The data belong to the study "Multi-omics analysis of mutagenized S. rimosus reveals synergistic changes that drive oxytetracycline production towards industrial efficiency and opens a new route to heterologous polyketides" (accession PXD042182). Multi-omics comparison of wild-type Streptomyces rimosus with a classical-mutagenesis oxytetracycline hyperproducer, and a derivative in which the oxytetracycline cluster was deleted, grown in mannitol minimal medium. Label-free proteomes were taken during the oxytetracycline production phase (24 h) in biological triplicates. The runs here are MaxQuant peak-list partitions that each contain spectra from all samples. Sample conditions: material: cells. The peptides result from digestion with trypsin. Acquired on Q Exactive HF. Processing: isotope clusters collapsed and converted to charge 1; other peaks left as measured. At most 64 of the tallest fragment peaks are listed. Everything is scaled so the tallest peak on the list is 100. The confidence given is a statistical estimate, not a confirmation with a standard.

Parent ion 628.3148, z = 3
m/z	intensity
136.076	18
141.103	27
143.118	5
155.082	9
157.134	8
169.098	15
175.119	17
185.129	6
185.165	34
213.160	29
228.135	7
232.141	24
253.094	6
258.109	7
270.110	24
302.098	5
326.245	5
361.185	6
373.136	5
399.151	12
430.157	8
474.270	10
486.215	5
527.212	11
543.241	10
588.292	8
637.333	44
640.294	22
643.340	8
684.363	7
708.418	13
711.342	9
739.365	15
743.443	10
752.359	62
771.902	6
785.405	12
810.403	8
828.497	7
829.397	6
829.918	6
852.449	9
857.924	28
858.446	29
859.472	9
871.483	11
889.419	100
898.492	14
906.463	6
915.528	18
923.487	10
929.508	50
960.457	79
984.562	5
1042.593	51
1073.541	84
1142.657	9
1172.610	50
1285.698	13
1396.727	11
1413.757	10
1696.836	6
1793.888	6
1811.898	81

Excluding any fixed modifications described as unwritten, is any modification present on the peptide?
No modifications to list.

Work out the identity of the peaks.
136.076: immonium Y | 141.103: a2 | 155.082: int. PG | 157.134: int. LA-CO | 169.098: b2 | 175.119: y1 | 185.129: int. LA | 185.165: int. LV-CO | 213.160: int. LV | 232.141: y2 | 253.094: int. HD | 258.109: int. EQ | 270.110: int. PGD | 302.098: int. GDE | 326.245: int. LVL | 361.185: y3 | 373.136: int. DEQ | 399.151: int. PGDE | 430.157: int. GDEQ | 474.270: y4 | 527.212: int. PGDEQ | 637.333: y5 | 640.294: int. PGDEQL | 752.359: y6 | 771.902: y13²⁺ | 810.403: b8 | 857.924: y15²⁺ | 889.419: y7 | 923.487: b9 | 960.457: y8 | 1073.541: y9 | 1172.610: y10 | 1285.698: y11 | 1396.727: y12-NH3 | 1413.757: y12 | 1696.836: y15-H2O | 1793.888: y16-H2O | 1811.898: y16

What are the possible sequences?
1) APGDEQLVLAHDYLEGR	99%